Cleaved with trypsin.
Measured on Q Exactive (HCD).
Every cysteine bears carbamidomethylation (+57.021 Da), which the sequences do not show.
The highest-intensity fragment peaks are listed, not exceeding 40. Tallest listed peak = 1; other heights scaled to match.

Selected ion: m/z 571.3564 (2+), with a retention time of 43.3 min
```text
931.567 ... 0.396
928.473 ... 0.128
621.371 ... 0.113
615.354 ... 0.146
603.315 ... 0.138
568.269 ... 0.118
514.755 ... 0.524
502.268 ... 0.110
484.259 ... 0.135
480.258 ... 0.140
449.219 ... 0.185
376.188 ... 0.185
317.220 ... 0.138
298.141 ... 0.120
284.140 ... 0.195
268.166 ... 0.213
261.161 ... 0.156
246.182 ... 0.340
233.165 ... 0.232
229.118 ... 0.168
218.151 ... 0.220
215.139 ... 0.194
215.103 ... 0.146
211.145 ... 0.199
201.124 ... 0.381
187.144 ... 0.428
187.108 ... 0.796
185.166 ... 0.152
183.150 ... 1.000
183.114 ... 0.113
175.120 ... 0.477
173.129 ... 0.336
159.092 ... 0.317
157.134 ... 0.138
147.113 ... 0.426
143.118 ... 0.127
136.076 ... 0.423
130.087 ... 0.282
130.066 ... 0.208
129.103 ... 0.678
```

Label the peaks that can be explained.
147.113: y1 +K | 218.151: y2 +A | 317.220: y3 +V | 931.567: y9 | 211.145: b2 +PI | 268.166: b3 +G | 129.103: y1-H2O | 130.087: y1-NH3 | 201.124: y2-NH3 | 183.150: a2

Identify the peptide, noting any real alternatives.
1) PIGMVTLLVAK 0.99